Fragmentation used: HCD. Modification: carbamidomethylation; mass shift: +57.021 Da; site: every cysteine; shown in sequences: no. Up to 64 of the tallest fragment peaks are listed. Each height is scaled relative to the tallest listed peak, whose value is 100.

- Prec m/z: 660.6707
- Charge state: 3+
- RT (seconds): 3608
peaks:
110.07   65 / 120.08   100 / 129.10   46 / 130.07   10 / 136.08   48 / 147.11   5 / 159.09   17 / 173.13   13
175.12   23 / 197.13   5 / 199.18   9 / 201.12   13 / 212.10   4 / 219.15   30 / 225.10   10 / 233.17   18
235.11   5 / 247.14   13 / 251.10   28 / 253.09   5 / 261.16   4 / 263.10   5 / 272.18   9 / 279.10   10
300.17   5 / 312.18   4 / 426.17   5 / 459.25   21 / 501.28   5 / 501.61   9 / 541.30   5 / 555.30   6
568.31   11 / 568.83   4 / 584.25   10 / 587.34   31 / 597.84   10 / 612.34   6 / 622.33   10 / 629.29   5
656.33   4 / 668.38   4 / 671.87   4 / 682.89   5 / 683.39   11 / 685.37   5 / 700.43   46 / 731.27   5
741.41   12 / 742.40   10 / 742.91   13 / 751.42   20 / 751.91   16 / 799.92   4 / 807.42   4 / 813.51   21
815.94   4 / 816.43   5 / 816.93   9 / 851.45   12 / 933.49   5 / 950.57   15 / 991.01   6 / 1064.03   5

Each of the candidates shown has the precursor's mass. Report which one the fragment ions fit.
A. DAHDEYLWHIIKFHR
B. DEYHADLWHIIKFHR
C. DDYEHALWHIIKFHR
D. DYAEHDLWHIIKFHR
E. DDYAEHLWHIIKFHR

Option: D; peptide: DYAEHDLWHIIKFHR.

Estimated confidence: 0.99
Peak labels: 110.07 [immonium H], 120.08 [immonium F], 136.08 [immonium Y], 159.09 [immonium W], 175.12 [y1], 225.10 [internal HD-28], 235.11 [internal YA], 251.10 [a2], 253.09 [internal HD], 272.18 [internal LW-28], 279.10 [b2], 300.17 [internal LW], 312.18 [y2], 459.25 [y3], 568.83 [y8(2+)], 584.25 [b9(2+)], 587.34 [y4], 622.33 [y14(3+)], 682.89 [y10(2+)], 683.39 [y5-17], 700.43 [y5], 731.27 [b6], 742.91 [y11-17(2+)], 751.42 [y11(2+)], 807.42 [y12-17(2+)], 813.51 [y6], 815.94 [y12(2+)], 816.43 [y12(2+)+i], 816.93 [y12(2+)+2i], 851.45 [y13(2+)], 950.57 [y7]